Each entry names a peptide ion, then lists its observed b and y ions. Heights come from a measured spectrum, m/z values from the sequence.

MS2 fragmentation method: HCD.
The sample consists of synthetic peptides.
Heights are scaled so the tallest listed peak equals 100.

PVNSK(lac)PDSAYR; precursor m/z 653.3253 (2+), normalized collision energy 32
175.119 29 = y1
197.128 49 = b2
311.171 31 = b3
338.182 5 = y2
348.190 8 = b6(2+)
354.669 1 = y6(2+)
398.203 17 = b4
409.219 1 = y3
449.219 1 = b8(2+)
454.727 4 = y7(2+)
496.251 29 = y4
498.243 1 = y8(2+)
555.265 1 = y9(2+)
566.269 1 = b10(2+)
598.320 7 = b5
604.799 1 = y10(2+)
611.278 3 = y5
708.331 100 = y6
908.447 28 = y7
995.479 28 = y8
1109.522 58 = y9
1208.591 12 = y10

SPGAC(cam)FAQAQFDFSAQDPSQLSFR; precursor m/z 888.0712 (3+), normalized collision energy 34
175.119 42 = y1
185.092 8 = b2
242.114 4 = b3
313.151 8 = b4
322.187 9 = y2
409.219 15 = y3
473.181 4 = b5
522.303 7 = y4
620.250 7 = b6
691.287 10 = b7
737.394 8 = y6
819.345 14 = b8
834.447 100 = y7
890.383 10 = b9
949.474 19 = y8
1018.441 8 = b10
1077.532 14 = y9
1148.569 9 = y10
1235.601 13 = y11
1280.536 5 = b12
1382.670 5 = y12

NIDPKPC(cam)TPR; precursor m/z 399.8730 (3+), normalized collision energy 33
136.589 1 = y2(2+)
175.119 7 = y1
228.134 3 = b2
272.172 9 = y2
315.655 13 = y5(2+)
343.161 1 = b3
373.219 4 = y3
379.703 7 = y6(2+)
428.229 10 = y7(2+)
533.250 7 = y4
630.303 100 = y5
758.398 4 = y6
855.451 2 = y7

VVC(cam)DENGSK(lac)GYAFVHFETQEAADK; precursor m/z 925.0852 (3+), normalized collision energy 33
147.113 23 = y1
199.144 45 = b2
262.140 37 = y2
333.177 30 = y3
404.214 32 = y4
533.257 14 = y5
588.270 30 = y10(2+)
637.804 6 = y11(2+)
661.315 11 = y6
711.338 7 = y12(2+)
746.857 15 = y13(2+)
762.363 33 = y7
828.389 8 = y14(2+)
856.899 48 = y15(2+)
891.405 33 = y8
956.957 26 = y16(2+)
1000.473 16 = y17(2+)
1028.984 48 = y18(2+)
1038.474 57 = y9
1086.006 33 = y19(2+)
1150.527 12 = y20(2+)
1175.533 100 = y10
1208.040 19 = y21(2+)
1274.601 36 = y11
1421.670 29 = y12
1492.707 31 = y13
1655.770 9 = y14
1712.792 24 = y15
1912.908 5 = y16

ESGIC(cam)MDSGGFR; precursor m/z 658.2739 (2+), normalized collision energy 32
175.119 36 = y1
217.082 8 = b2
274.103 25 = b3
322.187 1 = y2
379.209 5 = y3
385.169 1 = y7(2+)
387.187 4 = b4
436.230 11 = y4
465.184 10 = y8(2+)
521.726 1 = y9(2+)
523.262 33 = y5
547.218 1 = b5
593.753 2 = y11(2+)
638.289 38 = y6
769.330 54 = y7
929.360 100 = y8
1042.444 2 = y9
1099.466 11 = y10
1186.498 1 = y11

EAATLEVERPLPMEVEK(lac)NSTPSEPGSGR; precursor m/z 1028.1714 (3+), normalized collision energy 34
175.119 33 = y1
201.087 9 = b2
232.140 5 = y2
373.172 8 = b4
393.691 5 = y8(2+)
473.247 68 = y5
602.289 7 = y6
786.374 100 = y8
887.422 16 = y9
974.454 23 = y10
999.511 18 = b9
1088.497 24 = y11
1209.647 27 = b11
1288.613 11 = y12
1299.129 6 = y23(2+)
1417.655 10 = y13
1566.783 8 = b14
1665.852 6 = b15
1794.894 9 = b16